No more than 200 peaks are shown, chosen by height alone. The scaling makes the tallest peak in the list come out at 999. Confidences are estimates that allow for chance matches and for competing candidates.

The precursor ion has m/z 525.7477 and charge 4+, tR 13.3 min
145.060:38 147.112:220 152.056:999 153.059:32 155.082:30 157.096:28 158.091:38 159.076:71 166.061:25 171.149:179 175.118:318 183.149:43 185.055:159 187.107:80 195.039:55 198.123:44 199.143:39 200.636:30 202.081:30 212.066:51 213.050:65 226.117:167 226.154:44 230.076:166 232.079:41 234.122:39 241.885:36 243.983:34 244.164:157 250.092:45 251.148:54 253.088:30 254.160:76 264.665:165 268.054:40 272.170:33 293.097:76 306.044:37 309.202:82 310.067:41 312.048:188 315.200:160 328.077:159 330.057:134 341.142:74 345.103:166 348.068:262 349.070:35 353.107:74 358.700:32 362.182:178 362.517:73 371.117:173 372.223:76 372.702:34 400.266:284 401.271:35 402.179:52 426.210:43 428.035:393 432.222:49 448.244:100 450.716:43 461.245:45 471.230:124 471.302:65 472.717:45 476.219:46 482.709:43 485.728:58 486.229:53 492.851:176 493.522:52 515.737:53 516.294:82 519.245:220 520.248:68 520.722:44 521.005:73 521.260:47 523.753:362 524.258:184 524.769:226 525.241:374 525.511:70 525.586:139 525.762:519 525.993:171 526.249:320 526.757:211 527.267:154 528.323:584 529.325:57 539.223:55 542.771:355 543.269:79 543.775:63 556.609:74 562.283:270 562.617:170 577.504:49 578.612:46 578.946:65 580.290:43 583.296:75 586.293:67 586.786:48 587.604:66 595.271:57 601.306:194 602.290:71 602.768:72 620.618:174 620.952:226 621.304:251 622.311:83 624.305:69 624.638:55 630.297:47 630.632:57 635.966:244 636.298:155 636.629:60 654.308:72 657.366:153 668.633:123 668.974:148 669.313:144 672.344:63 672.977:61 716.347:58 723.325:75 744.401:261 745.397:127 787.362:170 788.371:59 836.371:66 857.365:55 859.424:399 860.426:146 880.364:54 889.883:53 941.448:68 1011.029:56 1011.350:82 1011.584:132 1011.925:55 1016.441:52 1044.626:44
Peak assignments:
mz,ion
175.118,y1
400.266,y3
200.636,y3^2
471.302,y4
528.323,y5
264.665,y5^2
657.366,y6
744.401,y7
372.702,y7^2
859.424,y8
542.771,y10^2
362.182,y10^3
716.347,y13^2
562.283,y15^3
624.305,y17^3
230.076,b2
345.103,b3
1016.441,b9
158.091,y1-NH3
485.728,y9-NH3^2
212.066,b2-H2O
213.050,b2-NH3
328.077,b3-NH3
202.081,a2
226.117,int(GAP)
341.142,int(PQD)
601.306,int(PRPYS)
362.517,y10^3 isotope
401.271,y3 isotope
486.229,y9-NH3^2 isotope
529.325,y5 isotope
543.269,y10^2 isotope
543.775,y10^2 2nd isotope
562.617,y15^3 isotope
624.638,y17^3 isotope
860.426,y8 isotope
Ranked matches:
#1 DNDAPRPYSPQDSEGAPKR: high
PTMs: none | Formula: C87H134N28O33 | Calculated monoisotopic mass: 2098.9668 Da | Mass error: -2.4 ppm | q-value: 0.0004 | Source protein: DEAD-box RNA helicase-like protein (CCNA_01546, A0A0H3C896) | Position in protein: 633-651 | Taxon: Caulobacter vibrioides | Neutral mass: 2098.962 Da | Stretches of unproven order: D1-N2, P5-R6, P7-S9, P10-Q11, P17-K18

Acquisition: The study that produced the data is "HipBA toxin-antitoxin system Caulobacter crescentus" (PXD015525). Sample source (organism): Caulobacter vibrioides NA1000. Cells lysed by pressure disruption, TCA/acetone protein precipitation, Lys-C/trypsin digestion, SCX fractionation, Fe-IMAC phosphopeptide enrichment; nano-LC C18 reversed phase, Q Exactive data-dependent MS/MS, positive mode. Sample conditions: strain: NA1000; material: cells; genotype: wild type; time: exponential phase; medium: PYE; extract: SCX fraction, IMAC phosphopeptide enrichment. The digestion used trypsin. Recorded with HCD fragmentation (instrument: Q Exactive).